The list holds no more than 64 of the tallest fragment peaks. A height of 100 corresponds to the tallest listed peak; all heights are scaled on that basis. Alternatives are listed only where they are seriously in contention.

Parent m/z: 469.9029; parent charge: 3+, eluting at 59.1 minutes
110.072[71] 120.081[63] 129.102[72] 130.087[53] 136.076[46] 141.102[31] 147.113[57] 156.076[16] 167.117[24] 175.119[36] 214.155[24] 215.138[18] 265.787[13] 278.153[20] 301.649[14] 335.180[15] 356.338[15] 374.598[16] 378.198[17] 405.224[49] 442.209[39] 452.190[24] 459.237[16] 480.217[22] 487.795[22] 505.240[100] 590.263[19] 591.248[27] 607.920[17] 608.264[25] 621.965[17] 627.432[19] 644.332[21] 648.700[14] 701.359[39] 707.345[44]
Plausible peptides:
- KFNDPVVQSDMK (0.65)
- [Carbamidomethyl]-KFGDPVVQSDMK (0.15)
Neutral mass: 1406.687 Da
Fragment annotation under the best match:
505.240 b4
129.102 y1-18
120.081 immonium F
147.113 y1
130.087 y1-17
707.345 y6
701.359 b6
591.248 y5-17
608.264 y5
480.217 y4
278.153 y2
590.263 y5-18
301.649 b5^2

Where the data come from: The protease here was trypsin. Fragmentation was carried out by HCD.